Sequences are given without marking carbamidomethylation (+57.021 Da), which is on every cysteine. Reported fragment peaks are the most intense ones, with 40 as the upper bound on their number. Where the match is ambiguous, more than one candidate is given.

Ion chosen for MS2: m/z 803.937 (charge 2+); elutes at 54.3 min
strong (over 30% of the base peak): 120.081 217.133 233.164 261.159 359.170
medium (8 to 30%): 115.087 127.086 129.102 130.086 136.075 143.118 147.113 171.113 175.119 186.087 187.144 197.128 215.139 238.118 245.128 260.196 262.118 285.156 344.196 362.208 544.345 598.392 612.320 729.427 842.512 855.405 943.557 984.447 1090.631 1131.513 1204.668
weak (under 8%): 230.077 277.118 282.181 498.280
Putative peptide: GTPFNFTLGQGQVIK
ID confidence: 99%
Elemental formula: C74H115N19O21
Monoisotopic mass: 1605.8515 Da
Intensity explained: 45%
Explained peaks: immonium F at 120.081 | internal PFN at 359.170 | y1-H2O at 129.102 | internal FTL-H2O at 344.196 | y7 at 729.427 | y1 at 147.113 | internal FTL at 362.208 | y9 at 943.557 | y1-NH3 at 130.086 | y2 at 260.196 | y5 at 544.345 | y8 at 842.512 | b3-H2O at 238.118 | internal GQV at 285.156 | y11 at 1204.668 | y10 at 1090.631

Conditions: Protein digestion was performed with trypsin. These are HCD spectra.